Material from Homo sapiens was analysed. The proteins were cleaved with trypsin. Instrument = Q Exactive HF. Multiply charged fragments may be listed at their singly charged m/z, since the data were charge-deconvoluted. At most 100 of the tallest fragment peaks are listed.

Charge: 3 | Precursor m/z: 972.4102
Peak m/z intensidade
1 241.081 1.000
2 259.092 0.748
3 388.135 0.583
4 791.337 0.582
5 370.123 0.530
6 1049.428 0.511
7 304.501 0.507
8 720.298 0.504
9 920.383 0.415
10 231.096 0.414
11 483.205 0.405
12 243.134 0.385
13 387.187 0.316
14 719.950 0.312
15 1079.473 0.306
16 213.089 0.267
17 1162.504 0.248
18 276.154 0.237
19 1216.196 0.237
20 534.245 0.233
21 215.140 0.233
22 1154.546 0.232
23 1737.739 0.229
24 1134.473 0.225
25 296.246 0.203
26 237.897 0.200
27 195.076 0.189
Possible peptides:
  EEELEETGNQHNDVEIEEAGEEEEK	0.90
PTMs: none
Formula: C117H179N31O56
Precursor mass error: -0.8 ppm
Intensity explained: 74%
Cleavages seen: 9 of 24
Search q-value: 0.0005
Protein match: Pinin (PNN, Q9H307)
Species: Homo sapiens
Fragment assignments:
ion	m/z
y2	276.15
y4	534.25
y6	720.30
y7	791.34
y8	920.38
y9	1049.43
y10	1162.50
b2	259.09
b3	388.14
y3-H2O	387.19
y20-H2O²⁺	1134.47
b2-H2O	241.08
b3-H2O	370.12
b4-H2O	483.21
a2	231.10
internal EL-CO	215.14
internal EL	243.13